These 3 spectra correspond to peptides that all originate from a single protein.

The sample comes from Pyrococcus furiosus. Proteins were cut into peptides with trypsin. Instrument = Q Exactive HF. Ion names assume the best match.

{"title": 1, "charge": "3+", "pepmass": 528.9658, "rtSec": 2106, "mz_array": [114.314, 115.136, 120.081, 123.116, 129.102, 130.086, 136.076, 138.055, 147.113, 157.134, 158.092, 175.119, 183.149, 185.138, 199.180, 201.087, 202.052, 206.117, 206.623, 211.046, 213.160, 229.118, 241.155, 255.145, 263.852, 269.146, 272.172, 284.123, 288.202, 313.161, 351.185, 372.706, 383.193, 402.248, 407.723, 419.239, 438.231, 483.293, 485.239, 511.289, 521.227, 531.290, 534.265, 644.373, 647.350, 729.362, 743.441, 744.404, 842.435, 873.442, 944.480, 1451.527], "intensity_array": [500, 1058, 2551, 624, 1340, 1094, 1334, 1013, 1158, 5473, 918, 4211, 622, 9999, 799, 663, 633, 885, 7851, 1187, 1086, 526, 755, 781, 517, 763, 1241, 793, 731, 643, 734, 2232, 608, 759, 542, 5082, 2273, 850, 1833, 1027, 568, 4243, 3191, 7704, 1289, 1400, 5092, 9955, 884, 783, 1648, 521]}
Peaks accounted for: y_1-NH3 (158.092); y_1 (175.119); int PGE (284.123); y_2 (288.202); int PGEV (383.193); y_3 (402.248); y_4 (531.290); y_5 (644.373); b_7 (729.362); y_6 (743.441); b_8 (842.435)
Top candidate: AM[Oxidation]KPGEVIVLENLR
Conf.: firm

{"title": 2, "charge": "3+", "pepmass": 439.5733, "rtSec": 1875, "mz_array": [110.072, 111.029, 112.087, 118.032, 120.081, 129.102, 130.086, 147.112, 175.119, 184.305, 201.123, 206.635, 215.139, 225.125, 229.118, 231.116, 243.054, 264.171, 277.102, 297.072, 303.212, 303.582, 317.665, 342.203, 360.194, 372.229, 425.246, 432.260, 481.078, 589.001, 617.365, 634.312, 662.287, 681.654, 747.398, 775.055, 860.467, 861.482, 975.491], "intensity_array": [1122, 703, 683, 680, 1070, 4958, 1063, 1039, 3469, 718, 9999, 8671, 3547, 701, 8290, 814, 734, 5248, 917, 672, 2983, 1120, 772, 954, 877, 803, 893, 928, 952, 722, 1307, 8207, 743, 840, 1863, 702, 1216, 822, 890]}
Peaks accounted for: R-NH3 immonium (112.087); y_1 (175.119); a_2 (201.123); b_2 (229.118); y_2 (303.212); y_5++ (317.665); b_3 (342.203); y_3 (432.260); y_5 (634.312); y_6 (747.398); y_7 (860.467); y_8 (975.491)
Top candidate: VEIDLLSDEKR
Conf.: firm

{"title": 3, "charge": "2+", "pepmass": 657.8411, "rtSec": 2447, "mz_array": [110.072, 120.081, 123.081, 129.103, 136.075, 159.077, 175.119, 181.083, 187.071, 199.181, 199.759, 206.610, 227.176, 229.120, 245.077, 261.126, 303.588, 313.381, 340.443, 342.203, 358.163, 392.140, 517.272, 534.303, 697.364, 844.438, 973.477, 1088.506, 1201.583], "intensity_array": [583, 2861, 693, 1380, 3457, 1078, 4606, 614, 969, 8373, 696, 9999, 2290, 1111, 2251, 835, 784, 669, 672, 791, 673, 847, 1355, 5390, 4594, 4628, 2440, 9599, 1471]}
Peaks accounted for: F immonium (120.081); Y immonium (136.075); y_1 (175.119); a_2 (199.181); b_2 (227.176); int LD (229.120); int DE (245.077); b_3 (342.203); int LDE (358.163); y_4-NH3 (517.272); y_4 (534.303); y_5 (697.364); y_6 (844.438); y_7 (973.477); y_8 (1088.506); y_9 (1201.583)
Top candidate: ILDEFYPYVR
Conf.: firm

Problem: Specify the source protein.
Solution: Phosphoglycerate kinase (pgk, P61883).

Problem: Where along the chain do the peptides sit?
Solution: AMKPGEVIVLENLR (101-114), ILDEFYPYVR (261-270), VEIDLLSDEKR (284-294).

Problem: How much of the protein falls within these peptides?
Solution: The sequence coverage is 35 of 410 residues, equal to 9%.